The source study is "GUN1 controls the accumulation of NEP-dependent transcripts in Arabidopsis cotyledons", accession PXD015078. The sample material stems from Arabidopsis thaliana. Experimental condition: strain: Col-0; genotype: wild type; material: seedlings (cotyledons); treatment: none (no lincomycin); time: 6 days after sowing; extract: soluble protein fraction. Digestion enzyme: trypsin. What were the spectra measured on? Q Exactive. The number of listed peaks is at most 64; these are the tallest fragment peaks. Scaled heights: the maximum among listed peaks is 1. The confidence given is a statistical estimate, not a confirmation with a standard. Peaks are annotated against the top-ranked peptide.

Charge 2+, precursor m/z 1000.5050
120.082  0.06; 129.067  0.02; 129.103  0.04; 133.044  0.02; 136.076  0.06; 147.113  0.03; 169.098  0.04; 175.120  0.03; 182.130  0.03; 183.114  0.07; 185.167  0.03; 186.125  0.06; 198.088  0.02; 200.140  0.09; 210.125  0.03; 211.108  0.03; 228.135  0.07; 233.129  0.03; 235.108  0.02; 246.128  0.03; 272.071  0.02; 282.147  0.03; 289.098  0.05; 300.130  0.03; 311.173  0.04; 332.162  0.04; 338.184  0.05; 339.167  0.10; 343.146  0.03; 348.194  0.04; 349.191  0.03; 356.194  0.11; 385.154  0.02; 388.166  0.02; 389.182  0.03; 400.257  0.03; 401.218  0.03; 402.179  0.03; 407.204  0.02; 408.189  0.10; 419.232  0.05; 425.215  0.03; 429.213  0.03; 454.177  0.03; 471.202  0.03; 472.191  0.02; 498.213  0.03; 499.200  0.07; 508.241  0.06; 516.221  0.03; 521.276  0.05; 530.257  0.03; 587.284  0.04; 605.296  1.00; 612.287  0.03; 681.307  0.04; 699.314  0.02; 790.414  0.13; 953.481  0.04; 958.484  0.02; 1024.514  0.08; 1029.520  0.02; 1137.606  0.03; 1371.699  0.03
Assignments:
y5 508.241
y6 605.296
y7 790.414
y8 953.481
y9 1024.514
y10 1137.606
y12 1371.699
b2 228.135
b3 356.194
b4 516.221
y6-H2O 587.284
b2-H2O 210.125
b2-NH3 211.108
b3-H2O 338.184
b3-NH3 339.167
b4-H2O 498.213
b4-NH3 499.200
b5-NH3 612.287
b6-NH3 699.314
b8-H2O 958.484
b9-H2O 1029.520
a2 200.140
internal SF 235.108
internal PPS 282.147
internal QC[Carbamidomethyl] 289.098
internal PSF 332.162
internal ISF 348.194
internal YK[Carbamidomethyl] 349.191
internal VQC[Carbamidomethyl] 388.166
internal QC[Carbamidomethyl]I 402.179
internal SFIA 419.232
internal PPSF 429.213
immonium F 120.082
immonium C(cam) 133.044
immonium Y 136.076
Proposed peptide: QVQC[Carbamidomethyl]ISFIAYK[Carbamidomethyl]PPSFTG
Chance of being right: 90%
Not ruled out: none found
Mods: carbamidomethylation on C4 and carbamidomethylation on K11
Elemental formula: C92H138N22O26S
Calculated mass: 1998.9873 Da
Precursor error: +4.1 ppm
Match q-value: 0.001
Source protein: Ribulose bisphosphate carboxylase small subunit 1A, chloroplastic (RBCS-1A, P10795)
Position in protein: 164-180
Species: Arabidopsis thaliana
Order not shown by the fragments: Q1-V2, S6-F7, P13-G17